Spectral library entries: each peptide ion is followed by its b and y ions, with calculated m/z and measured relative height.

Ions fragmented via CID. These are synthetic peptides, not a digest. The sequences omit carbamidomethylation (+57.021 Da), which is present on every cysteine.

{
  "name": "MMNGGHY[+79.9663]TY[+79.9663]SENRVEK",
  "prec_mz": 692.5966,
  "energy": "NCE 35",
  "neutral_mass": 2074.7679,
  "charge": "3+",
  "moz": [628.2330, 907.3508, 850.3293, 645.3679, 651.6896, 972.8710, 965.3385, 821.8185, 793.3078, 900.8172, 851.2830, 263.0883, 431.2249, 531.3250, 552.7397, 608.1736, 861.4424, 323.1876, 375.2238, 724.7784, 314.6201, 434.1526, 603.2635, 773.2324, 774.4105, 276.1554, 377.1312, 1205.5198, 486.6588, 491.1741, 716.2109, 1104.4722, 1215.3400, 387.7089, 871.2627],
  "y": [100, 97, 35, 22, 22, 22, 20, 17, 16, 15, 10, 7, 7, 7, 7, 6, 6, 5, 5, 5, 4, 4, 4, 4, 4, 3, 3, 3, 2, 2, 2, 2, 2, 1, 1],
  "annotation": ["b_6", "y_14 2+", "y_13 2+", "y_5", "b_10 2+", "y_15 2+", "b_15 2+", "y_12 2+", "y_11 2+", "b_14 2+", "b_13 2+", "b_2", "y_7 2+", "y_4", "y_8 2+", "b_9 2+", "y_7", "y_5 2+", "y_3", "y_10 2+", "b_6 2+", "b_4", "y_9 2+", "b_12 2+", "y_6", "y_2", "b_3", "y_9", "b_8 2+", "b_5", "b_11 2+", "y_8", "b_9", "y_6 2+", "b_7"]
}

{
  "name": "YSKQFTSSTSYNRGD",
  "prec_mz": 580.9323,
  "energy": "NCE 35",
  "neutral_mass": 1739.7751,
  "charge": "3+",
  "moz": [711.3057, 624.2736, 507.2562, 461.2103, 515.7457, 559.2617, 745.8472, 812.3533, 406.6803, 465.2218, 493.7123, 755.3723, 842.4043, 347.1674, 356.1565, 378.1898, 421.7058, 450.1963, 544.2361, 617.7704, 654.3246, 775.8654, 789.3632, 804.3761, 899.3854, 929.4363, 986.4174, 312.6404],
  "y": [100, 84, 47, 37, 37, 32, 26, 26, 21, 16, 16, 16, 16, 11, 11, 11, 11, 11, 11, 11, 11, 11, 11, 11, 11, 11, 11, 5],
  "annotation": ["y_6", "y_5", "b_4", "y_4", "b_9 2+", "b_10 2+", "y_13 2+", "y_7", "y_7 2+", "b_8 2+", "y_9 2+", "b_6", "b_7", "y_3", "y_6 2+", "b_6 2+", "b_7 2+", "y_8 2+", "y_10 2+", "y_11 2+", "b_5", "b_13 2+", "y_14 2+", "b_14 2+", "y_8", "b_8", "y_9", "y_5 2+"]
}

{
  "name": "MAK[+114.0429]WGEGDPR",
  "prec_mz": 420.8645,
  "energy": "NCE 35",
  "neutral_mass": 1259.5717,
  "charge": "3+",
  "moz": [272.1717, 495.2109, 409.1867, 565.2729, 529.7543, 444.2201, 573.2627, 445.2228, 175.1190, 631.3021, 203.0849, 316.1547, 437.6974, 630.2842, 315.6457, 344.6654, 387.1987, 688.3235, 287.1350],
  "y": [100, 79, 22, 21, 17, 12, 10, 9, 6, 6, 5, 3, 3, 3, 2, 2, 2, 2, 1],
  "annotation": ["y_2", "b_8 2+", "b_6 2+", "y_9 2+", "y_8 2+", "y_4", "y_5", "b_3", "y_1", "b_4", "b_2", "b_4 2+", "b_7 2+", "y_6", "y_6 2+", "b_5 2+", "y_3", "b_5", "y_5 2+"]
}

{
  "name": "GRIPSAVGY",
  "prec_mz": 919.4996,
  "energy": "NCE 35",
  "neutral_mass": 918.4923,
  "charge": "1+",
  "moz": [593.2930, 738.4257, 327.2139, 706.3770, 681.4042, 582.3358, 511.2987, 862.4781, 409.2082, 338.1711, 424.2667, 496.2402],
  "y": [100, 69, 55, 38, 29, 24, 14, 8, 6, 3, 3, 2],
  "annotation": ["y_6", "b_8", "b_3", "y_7", "b_7", "b_6", "b_5", "y_8", "y_4", "y_3", "b_4", "y_5"]
}

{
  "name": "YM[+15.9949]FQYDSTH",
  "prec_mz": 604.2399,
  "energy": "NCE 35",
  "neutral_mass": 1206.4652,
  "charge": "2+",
  "moz": [897.3737, 230.0953, 586.2330, 622.2467, 311.1060, 750.3053, 459.1834, 522.7082, 458.1744, 344.1565, 864.3232, 749.2963, 1052.4030, 449.1905, 257.1244, 1044.4092],
  "y": [100, 50, 25, 25, 21, 15, 14, 11, 10, 9, 6, 5, 4, 3, 2, 2],
  "annotation": ["y_7", "y_4 2+", "b_4", "y_5", "b_2", "y_6", "y_4", "y_8 2+", "b_3", "y_3", "b_6", "b_5", "b_8", "y_7 2+", "y_2", "y_8"]
}

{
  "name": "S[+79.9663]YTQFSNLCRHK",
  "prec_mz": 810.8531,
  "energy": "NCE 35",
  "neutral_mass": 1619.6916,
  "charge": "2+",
  "moz": [727.3539, 713.3875, 645.8222, 737.8003, 914.4625, 595.2984, 1061.5309, 600.3035, 707.2437, 827.4305, 531.2691, 414.2189, 440.2728, 1189.5895, 1337.5344, 1474.5934, 284.1717, 560.1752, 1021.4026, 331.0690, 432.1166],
  "y": [100, 92, 56, 28, 18, 16, 16, 13, 11, 9, 8, 7, 6, 6, 6, 6, 4, 2, 2, 1, 1],
  "annotation": ["y_11 2+", "y_5", "y_10 2+", "b_11 2+", "y_7", "y_9 2+", "y_8", "y_4", "b_5", "y_6", "y_8 2+", "y_6 2+", "y_3", "y_9", "b_10", "b_11", "y_2", "b_4", "b_8", "b_2", "b_3"]
}

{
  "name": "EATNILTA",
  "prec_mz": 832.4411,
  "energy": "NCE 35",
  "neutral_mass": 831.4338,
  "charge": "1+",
  "moz": [743.3934, 642.3457, 529.2617, 632.3614, 416.1776, 531.3137],
  "y": [100, 93, 49, 8, 4, 1],
  "annotation": ["b_7", "b_6", "b_5", "y_6", "b_4", "y_5"]
}

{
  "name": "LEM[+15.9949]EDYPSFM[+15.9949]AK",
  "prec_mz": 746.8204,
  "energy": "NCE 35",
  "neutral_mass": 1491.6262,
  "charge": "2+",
  "moz": [696.3385, 625.7570, 859.4019, 797.3022, 634.2389, 974.4288, 1103.4714, 599.2858, 690.2783, 1250.5068, 365.1853, 390.1693, 519.2119, 512.2537, 1128.4554, 243.1339, 1275.4908, 1346.5280, 218.1499, 894.3550, 981.3870],
  "y": [100, 41, 30, 28, 19, 17, 13, 7, 7, 7, 6, 6, 6, 4, 3, 2, 2, 2, 1, 1, 1],
  "annotation": ["y_6", "y_10 2+", "y_7", "b_6", "b_5", "y_8", "y_9", "y_5", "y_11 2+", "y_10", "y_3", "b_3", "b_4", "y_4", "b_9", "b_2", "b_10", "b_11", "y_2", "b_7", "b_8"]
}

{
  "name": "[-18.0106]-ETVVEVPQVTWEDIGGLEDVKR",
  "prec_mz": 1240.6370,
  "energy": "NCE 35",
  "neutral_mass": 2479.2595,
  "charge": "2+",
  "moz": [1841.9392, 921.4733, 986.5629, 1517.7594, 873.4789, 971.0074, 1416.7118, 1101.5898, 540.2664, 1616.8279, 411.2238, 1035.5287, 816.4574, 402.2823, 1085.0630, 639.3348, 517.3093, 646.3519, 963.5146, 759.4359, 1230.6324, 1941.0076, 1744.8865, 808.9175, 864.4462, 1134.5972, 1185.1210, 1064.5623],
  "y": [100, 96, 56, 49, 35, 26, 26, 23, 18, 13, 11, 10, 9, 7, 7, 6, 5, 5, 5, 4, 4, 4, 3, 2, 2, 2, 2, 1],
  "annotation": ["y_16", "y_16 2+", "y_9", "y_13", "y_8", "y_17 2+", "y_12", "y_10", "b_5", "y_14", "b_4", "y_18 2+", "y_7", "y_3", "y_19 2+", "b_6", "y_4", "y_5", "b_9", "y_6", "y_11", "y_17", "y_15", "y_14 2+", "b_8", "y_20 2+", "y_21 2+", "b_10"]
}

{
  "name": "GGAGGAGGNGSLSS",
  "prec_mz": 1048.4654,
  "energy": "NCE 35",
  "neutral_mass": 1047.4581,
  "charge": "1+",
  "moz": [943.4228, 863.3854, 856.3907, 678.3053, 564.2624, 621.2839, 934.4225, 806.3639, 749.3424, 599.2532, 743.3067, 656.2747, 450.2195, 485.2103, 991.4439],
  "y": [100, 92, 64, 54, 38, 36, 36, 31, 28, 15, 13, 10, 5, 5, 3],
  "annotation": ["b_13", "y_11", "b_12", "y_8", "y_6", "y_7", "y_12", "y_10", "y_9", "b_9", "b_11", "b_10", "y_5", "b_8", "y_13"]
}